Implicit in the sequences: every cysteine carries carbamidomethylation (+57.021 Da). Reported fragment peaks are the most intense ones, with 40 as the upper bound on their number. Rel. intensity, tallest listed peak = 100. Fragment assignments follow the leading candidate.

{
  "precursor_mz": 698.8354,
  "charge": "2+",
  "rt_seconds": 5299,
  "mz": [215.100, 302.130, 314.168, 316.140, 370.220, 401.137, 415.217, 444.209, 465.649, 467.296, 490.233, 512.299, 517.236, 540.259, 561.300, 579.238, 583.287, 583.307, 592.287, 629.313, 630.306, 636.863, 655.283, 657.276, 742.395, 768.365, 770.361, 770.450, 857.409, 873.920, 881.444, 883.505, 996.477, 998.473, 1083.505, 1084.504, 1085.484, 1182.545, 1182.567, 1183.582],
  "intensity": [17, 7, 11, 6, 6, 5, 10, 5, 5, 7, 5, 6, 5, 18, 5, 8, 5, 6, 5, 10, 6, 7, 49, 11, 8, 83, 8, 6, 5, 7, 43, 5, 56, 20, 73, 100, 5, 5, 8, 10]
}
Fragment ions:
540.259  y(4)
655.283  y(5) +D
768.365  y(6) +I
881.444  y(7) +L
996.477  y(8) +D
1083.505  y(9) +S
1182.567  y(10) +V
215.100  b(2) +DV
314.168  b(3) +V
629.313  b(6) +SDL
742.395  b(7) +I
857.409  b(8) +D
490.233  y(8)-NH3++
583.287  y(10)-NH3++
302.130  VSD internal
415.217  VSDL internal
Top hit: DVVSDLIDSFMR
Confidence: 99%
Modifications: none
Cleavages seen: 7 of 11
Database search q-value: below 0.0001
Precursor neutral mass: 1395.656 Da

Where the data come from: Conditions of this sample: organism: Macaca fascicularis; material: sperm. The protein sample was treated with trypsin for digestion. Acquisition instrument: timsTOF Pro.